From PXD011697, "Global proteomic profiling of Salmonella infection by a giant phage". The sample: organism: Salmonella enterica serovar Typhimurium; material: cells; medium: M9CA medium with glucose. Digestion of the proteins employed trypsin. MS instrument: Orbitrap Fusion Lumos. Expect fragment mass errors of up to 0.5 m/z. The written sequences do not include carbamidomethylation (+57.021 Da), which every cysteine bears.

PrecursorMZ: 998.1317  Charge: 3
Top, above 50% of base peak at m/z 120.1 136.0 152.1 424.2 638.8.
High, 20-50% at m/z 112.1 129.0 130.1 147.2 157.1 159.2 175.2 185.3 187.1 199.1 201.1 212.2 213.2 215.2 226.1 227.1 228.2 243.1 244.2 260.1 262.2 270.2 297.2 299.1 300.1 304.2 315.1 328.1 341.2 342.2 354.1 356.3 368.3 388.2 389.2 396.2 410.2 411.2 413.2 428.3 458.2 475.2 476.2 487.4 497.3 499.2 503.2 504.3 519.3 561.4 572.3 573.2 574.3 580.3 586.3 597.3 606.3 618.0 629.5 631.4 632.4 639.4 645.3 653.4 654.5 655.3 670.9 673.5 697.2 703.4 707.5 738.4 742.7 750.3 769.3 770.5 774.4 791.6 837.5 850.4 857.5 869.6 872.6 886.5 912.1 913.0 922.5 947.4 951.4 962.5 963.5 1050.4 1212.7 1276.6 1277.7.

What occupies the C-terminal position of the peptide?
K = lysine.

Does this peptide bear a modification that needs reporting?
Yes, modified as follows: oxidation on M6 and oxidation on M21.

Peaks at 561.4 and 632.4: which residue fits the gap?
Taking the difference yields 71.0, in agreement with alanine (A), residue mass 71.0.

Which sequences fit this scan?
ASVGVM[+15.9949]AEGEYTFGTAEPEEM[+15.9949]TVVSGALK
How sure: 99%
Next best: none close

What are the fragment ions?
| m/z | ion |
|---|---|
| 147.2 | y1 +K |
| 260.1 | y2 +L |
| 388.2 | y4 +GA |
| 475.2 | y5 +S |
| 574.3 | y6 +V |
| 673.5 | y7 +V |
| 774.4 | y8 +T |
| 1050.4 | y10 +EM[+15.9949] |
| 1276.6 | y12 +PE |
| 703.4 | y13(2+) +E |
| 159.2 | b2 +AS |
| 315.1 | b4 +VG |
| 561.4 | b6 +VM[+15.9949] |
| 632.4 | b7 +A |
| 947.4 | b10 +EGE |
| 129.0 | y1-H2O |
| 297.2 | b4-H2O |
| 396.2 | b5-H2O |
| 120.1 | immonium F |
| 136.0 | immonium Y |
| 1277.7 | y12+i |

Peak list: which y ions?
y1, y2, y4, y5, y6, y7, y8, y10, y12 and y13.

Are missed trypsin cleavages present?
No, none.

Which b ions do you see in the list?
b2, b4, b6, b7 and b10.